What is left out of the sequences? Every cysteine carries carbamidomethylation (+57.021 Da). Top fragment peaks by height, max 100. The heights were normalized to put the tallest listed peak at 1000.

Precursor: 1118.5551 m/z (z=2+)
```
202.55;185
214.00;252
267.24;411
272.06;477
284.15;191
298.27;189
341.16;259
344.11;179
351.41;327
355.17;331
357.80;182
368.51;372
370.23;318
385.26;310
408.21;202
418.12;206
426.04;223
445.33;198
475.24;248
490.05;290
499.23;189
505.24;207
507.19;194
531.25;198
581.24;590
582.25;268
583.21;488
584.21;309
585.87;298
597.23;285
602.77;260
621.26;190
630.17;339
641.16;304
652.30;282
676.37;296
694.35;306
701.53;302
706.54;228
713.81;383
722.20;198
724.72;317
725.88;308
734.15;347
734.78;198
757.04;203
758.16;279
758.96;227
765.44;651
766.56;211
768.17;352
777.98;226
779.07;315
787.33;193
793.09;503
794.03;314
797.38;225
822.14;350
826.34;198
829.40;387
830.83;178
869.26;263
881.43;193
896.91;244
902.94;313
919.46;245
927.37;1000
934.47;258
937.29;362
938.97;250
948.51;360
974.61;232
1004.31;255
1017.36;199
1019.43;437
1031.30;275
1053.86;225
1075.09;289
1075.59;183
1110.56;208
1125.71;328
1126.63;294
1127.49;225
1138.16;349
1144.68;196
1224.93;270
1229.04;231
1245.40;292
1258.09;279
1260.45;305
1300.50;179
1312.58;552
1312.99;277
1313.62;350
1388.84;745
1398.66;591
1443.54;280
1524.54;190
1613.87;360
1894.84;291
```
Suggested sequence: AAEAPGAGYHWGMATPSPVLPR [90%]
Molecular formula: C101H150N28O28S
Calculated monoisotopic mass: 2235.0895 Da
Explained intensity: 15%
Observed mass: 2235.096 Da
Marked peaks: 272.06 [y2+ or b3+], 385.26 [y3+], 581.24 [y5+], 582.25 [y5+ isotope], 597.23 [a8+], 724.72 [y13++], 765.44 [y7+], 766.56 [y7+ isotope], 919.46 [y9-H2O+], 937.29 [y9+], 1125.71 [y11+], 1126.63 [y11+ isotope]

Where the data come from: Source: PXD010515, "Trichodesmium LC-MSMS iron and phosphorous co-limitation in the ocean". organism=Trichodesmium erythraeum IMS101. Conditions of this sample: strain: IMS101. Digestion: trypsin. The experiment used Orbitrap Fusion as its mass spectrometer. Fragment tolerance: 0.5 m/z.